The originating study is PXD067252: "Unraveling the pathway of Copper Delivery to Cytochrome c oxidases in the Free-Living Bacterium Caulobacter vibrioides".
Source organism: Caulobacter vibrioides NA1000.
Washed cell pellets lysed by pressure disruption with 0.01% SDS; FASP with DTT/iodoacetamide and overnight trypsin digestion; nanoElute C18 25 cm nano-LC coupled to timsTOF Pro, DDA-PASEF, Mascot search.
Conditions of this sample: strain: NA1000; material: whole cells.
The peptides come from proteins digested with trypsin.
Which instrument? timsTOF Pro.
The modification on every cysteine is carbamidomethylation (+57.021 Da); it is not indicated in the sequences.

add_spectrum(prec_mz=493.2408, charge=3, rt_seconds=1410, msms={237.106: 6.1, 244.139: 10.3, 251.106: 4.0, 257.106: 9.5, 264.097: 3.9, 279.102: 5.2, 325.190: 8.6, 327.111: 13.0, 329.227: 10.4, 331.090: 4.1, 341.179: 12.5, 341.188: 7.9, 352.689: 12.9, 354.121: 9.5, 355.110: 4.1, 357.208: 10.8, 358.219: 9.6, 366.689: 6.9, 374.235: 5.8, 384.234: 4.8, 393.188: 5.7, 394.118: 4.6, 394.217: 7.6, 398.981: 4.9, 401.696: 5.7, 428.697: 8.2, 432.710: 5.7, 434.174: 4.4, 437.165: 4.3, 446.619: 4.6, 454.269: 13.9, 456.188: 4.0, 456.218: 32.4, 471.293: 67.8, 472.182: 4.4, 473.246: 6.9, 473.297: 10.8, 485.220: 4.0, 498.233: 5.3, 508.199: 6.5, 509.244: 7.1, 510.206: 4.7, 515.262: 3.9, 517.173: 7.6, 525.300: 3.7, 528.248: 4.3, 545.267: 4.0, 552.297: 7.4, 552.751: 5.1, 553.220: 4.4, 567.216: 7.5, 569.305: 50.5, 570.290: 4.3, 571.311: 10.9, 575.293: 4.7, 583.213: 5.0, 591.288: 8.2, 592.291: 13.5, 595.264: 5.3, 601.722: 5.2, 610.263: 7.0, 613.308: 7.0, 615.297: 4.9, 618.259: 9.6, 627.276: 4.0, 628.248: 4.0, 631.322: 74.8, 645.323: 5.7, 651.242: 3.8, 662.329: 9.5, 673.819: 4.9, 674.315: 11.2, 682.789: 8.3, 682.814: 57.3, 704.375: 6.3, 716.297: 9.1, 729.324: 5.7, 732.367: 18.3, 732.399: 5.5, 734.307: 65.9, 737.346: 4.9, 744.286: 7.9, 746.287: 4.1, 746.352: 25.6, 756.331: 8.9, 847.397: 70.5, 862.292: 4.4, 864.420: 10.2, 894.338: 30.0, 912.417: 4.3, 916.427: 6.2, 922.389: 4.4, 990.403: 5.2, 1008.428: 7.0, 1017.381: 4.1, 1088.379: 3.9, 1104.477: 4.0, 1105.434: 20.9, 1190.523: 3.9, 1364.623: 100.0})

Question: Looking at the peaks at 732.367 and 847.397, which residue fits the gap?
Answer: A residue mass of 115.027, that of aspartate (D), matches the observed gap of 115.030.

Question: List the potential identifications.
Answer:
1. LSRPDYDCPNLK (firm, 99%)

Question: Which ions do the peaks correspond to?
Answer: internal SR = 244.139; internal PNL = 325.190; a3 = 329.227; y3-NH3 = 357.208; b6++ = 366.689; y3 = 374.235; b4 = 454.269; internal SRPD = 456.218; y4 = 471.293; internal CPNL = 485.220; b9++ = 552.751; b5 = 569.305; y5 = 631.322; y11-H2O++ = 673.819; y11-NH3++ = 674.315; y11++ = 682.814; a6 = 704.375; y6-NH3 = 729.324; b6 = 732.367; y6 = 746.352; b7 = 847.397; b8-NH3 = 990.403; b9 = 1104.477; y11 = 1364.623

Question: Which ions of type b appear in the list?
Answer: b4, b5, b6, b7 and b9.

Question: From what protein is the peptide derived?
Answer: Ribonuclease D (CCNA_03717, A0A0H3CFR3), residues 54 to 65.